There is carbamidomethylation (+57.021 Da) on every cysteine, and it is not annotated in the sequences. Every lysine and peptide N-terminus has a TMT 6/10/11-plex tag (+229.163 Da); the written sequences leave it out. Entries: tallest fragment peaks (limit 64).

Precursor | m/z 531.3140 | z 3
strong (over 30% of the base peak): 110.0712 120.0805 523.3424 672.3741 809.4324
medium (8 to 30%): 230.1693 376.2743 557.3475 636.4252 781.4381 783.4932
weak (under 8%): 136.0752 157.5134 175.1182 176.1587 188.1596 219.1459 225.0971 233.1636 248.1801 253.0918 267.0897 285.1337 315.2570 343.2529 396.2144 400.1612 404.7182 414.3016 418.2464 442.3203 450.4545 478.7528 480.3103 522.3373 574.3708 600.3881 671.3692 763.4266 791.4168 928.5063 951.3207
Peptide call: LVDDHFLFK
Posterior probability: 0.99
PTMs: only the fixed ones
Molecular formula: C71[13C]8H120N14[15N]2O18
Theoretical neutral mass: 1590.9176 Da
Backbone bonds with an ion: 8 of 8
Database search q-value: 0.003
Fragment ions:
Imm-H: 110.0712
b_4: 672.3741
b_5: 809.4324
Imm-F: 120.0805
y_2: 523.3424
a_5: 781.4381
y_3: 636.4252
tag ion: 230.1693
y_1: 376.2743
b_3: 557.3475
y_4: 783.4932
b_1: 343.2529
DH internal: 253.0918
DH-CO internal: 225.0971
b_2: 442.3203
b_5-H2O^2: 396.2144
b_6^2: 478.7528
DHF internal: 400.1612
a_1: 315.2570
HF internal: 285.1337
b_5-H2O: 791.4168

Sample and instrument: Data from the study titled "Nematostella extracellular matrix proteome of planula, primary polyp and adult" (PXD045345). Derived from Nematostella vectensis. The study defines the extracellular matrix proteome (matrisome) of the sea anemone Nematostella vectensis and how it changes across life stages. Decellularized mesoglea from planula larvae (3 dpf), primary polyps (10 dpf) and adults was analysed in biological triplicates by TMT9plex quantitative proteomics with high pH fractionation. Mesoglea decellularized with N-lauryl-sarcosinate and water washes; proteins solubilized in 1 M DTT at 90 °C, TCA precipitated, SP3 trypsin digestion, TMT10plex labelling pooled as TMT9plex, offline high pH RP fractionation, LC-MS/MS on Q Exactive. The sample: material: decellularized mesoglea (extracellular matrix). The sample was digested using trypsin. What were the spectra measured on? Q Exactive.